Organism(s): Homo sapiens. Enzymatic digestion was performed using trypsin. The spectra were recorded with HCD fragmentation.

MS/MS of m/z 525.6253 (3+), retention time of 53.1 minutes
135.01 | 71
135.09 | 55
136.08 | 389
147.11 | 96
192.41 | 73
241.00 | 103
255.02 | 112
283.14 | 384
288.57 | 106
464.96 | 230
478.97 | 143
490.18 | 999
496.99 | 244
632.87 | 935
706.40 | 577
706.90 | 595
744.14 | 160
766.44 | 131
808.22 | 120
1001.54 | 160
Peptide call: YFQRITLYLTEK
Confidence: high, 90%
Close rivals: none in contention
PTMs: none
Elemental formula: C75H115N17O20
Theoretical neutral mass: 1573.8504 Da
Measured neutral mass: 1573.854 Da
Ion assignments: {"immonium Y": 136.08, "y1+": 147.11, "a2+": 283.14, "y10++": 632.87, "y11++": 706.40, "y11++ iso1": 706.90, "y6+": 766.44}